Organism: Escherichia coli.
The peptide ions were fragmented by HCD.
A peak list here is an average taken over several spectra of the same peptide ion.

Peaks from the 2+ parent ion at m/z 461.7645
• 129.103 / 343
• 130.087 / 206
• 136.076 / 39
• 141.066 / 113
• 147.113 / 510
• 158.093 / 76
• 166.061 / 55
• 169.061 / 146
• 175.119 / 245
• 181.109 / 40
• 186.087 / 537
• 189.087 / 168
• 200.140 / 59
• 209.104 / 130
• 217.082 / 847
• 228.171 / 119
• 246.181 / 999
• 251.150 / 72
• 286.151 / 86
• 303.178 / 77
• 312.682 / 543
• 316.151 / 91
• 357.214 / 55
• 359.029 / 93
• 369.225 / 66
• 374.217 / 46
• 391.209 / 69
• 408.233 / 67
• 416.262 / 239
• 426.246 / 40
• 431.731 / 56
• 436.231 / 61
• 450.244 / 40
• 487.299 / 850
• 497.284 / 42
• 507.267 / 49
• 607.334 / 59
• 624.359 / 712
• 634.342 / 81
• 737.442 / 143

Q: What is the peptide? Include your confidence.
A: ANIHAIQR
ID confidence: 0.99

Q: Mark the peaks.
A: 175.119 = y1 +R | 303.178 = y2 +Q | 416.262 = y3 +I | 487.299 = y4 +A | 624.359 = y5 +H | 312.682 = y5^2 | 737.442 = y6 +I | 369.225 = y6^2 | 426.246 = y7^2 +N | 186.087 = b2 +AN | 436.231 = b4 +IH | 507.267 = b5 +A | 286.151 = y2-17 | 607.334 = y5-17 | 169.061 = b2-17 | 158.093 = a2 | 408.233 = a4 | 181.109 = int. HA-28 | 209.104 = int. HA | 251.150 = int. IH | 450.244 = int. HAIQ

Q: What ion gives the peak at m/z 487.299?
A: m/z 487.299, ion y4, the last 4 residues (AIQR), charge 1+.

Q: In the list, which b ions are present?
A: b2, b4 and b5.

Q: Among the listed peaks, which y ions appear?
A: y1, y2, y3, y4, y5, y6 and y7.